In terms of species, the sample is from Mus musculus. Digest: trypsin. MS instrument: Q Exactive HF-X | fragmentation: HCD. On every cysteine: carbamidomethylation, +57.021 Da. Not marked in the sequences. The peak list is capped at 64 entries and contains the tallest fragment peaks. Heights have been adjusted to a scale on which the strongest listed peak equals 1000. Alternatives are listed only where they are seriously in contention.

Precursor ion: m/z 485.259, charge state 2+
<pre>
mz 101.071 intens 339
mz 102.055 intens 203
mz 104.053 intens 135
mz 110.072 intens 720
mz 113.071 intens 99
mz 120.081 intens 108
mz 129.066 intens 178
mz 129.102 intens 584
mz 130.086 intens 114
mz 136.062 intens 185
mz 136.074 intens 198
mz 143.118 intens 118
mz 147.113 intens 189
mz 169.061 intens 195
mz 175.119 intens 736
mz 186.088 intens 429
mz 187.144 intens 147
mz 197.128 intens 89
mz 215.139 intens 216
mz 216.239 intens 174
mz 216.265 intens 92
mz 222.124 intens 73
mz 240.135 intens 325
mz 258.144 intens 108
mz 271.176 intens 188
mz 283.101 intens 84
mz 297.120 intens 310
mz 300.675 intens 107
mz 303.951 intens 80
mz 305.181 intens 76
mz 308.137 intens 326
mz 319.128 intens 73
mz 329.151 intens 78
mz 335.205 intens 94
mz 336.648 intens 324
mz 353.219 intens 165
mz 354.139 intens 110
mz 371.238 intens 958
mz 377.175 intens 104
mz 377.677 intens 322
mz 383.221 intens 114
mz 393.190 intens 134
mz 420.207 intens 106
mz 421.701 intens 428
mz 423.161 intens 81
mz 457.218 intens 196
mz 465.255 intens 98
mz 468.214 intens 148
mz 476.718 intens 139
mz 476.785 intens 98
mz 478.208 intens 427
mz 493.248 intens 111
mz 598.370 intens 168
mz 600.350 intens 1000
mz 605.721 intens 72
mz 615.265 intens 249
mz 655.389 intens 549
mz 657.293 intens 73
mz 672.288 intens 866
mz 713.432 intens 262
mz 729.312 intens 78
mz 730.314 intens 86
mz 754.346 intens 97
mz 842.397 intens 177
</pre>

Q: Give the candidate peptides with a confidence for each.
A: EGQGNLPVR
Est. probability: 0.99
Next best: none found

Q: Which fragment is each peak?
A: 175.119 [y1] | 371.238 [y3] | 598.370 [y5] | 655.389 [y6] | 169.061 [b2-H2O] | 297.120 [b3-H2O] | 354.139 [b4-H2O] | 102.055 [a1] | 101.071 [imm. Q]

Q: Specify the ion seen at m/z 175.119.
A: That peak, m/z 175.119, is y1: the last residue (R), charge 1+.

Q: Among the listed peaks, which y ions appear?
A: y1, y3, y5 and y6.